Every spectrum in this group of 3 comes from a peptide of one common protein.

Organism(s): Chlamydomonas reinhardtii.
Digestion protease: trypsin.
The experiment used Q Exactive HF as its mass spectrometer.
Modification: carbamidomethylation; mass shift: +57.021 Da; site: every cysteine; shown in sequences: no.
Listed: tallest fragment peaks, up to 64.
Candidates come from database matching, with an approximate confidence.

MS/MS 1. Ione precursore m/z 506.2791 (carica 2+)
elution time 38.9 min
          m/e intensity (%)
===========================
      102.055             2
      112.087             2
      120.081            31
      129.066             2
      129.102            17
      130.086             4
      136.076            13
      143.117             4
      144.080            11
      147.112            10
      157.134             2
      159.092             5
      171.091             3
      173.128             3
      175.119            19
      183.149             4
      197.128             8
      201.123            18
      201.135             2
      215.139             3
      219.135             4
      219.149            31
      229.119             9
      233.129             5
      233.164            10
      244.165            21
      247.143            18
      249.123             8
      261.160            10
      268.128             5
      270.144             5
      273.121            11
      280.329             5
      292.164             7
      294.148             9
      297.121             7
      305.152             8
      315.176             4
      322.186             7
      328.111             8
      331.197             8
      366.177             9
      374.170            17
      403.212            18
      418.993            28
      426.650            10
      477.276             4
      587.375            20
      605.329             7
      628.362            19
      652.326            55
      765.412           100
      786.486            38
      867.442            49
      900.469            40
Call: VFLFSSSPK
Estimated probability: 99%
Peak assignments: 147.112: y1 | 244.165: y2 | 331.197: y3 | 652.326: y6 | 765.412: y7 | 247.143: b2 | 129.102: y1-H2O | 130.086: y1-NH3 | 219.149: a2 | 120.081: F immonium

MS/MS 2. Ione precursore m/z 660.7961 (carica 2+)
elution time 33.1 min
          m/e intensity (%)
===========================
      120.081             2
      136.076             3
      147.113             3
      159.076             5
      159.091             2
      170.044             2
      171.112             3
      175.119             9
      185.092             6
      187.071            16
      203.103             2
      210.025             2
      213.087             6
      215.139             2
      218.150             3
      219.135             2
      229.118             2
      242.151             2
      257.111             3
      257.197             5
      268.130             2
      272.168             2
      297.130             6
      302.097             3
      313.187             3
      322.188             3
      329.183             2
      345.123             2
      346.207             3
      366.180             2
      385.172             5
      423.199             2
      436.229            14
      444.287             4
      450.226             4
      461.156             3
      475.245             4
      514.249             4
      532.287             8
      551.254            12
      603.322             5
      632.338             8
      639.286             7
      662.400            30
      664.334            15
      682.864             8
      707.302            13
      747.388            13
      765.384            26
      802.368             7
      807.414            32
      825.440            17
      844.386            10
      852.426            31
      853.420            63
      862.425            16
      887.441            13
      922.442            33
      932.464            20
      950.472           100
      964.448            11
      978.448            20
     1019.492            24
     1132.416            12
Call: DADPDFGAWQAK
Estimated probability: 99%
Peak assignments: 147.113: y1 | 218.150: y2 | 346.207: y3 | 532.287: y4 | 603.322: y5 | 807.414: y7 | 922.442: y8 | 1019.492: y9 | 187.071: b2 | 302.097: b3 | 329.183: y3-NH3 | 159.076: a2 | 120.081: F immonium | 159.091: W immonium

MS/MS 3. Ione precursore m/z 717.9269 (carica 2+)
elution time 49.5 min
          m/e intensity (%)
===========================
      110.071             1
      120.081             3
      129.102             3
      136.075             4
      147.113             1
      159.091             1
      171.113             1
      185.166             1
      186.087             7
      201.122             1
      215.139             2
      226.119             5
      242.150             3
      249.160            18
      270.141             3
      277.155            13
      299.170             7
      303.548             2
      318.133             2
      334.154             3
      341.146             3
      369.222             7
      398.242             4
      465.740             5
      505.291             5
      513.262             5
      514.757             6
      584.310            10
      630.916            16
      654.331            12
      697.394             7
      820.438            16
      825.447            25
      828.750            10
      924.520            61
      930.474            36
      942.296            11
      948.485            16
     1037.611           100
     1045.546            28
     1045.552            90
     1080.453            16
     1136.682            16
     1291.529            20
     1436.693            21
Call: GQLVLVQITNPPR
Estimated probability: 99%
Peak assignments: 369.222: y3 | 584.310: y5 | 697.394: y6 | 825.447: y7 | 924.520: y8 | 1037.611: y9 | 1136.682: y10 | 186.087: b2 | 299.170: b3 | 398.242: b4

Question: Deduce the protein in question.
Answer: Uncharacterized protein (CHLRE_06g278221v5, A0A2K3DP79).

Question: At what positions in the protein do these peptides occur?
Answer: GQLVLVQITNPPR (357-369), VFLFSSSPK (650-658), DADPDFGAWQAK (733-744).

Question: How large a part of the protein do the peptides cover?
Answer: The covered part amounts to 34 of 912 residues (4%).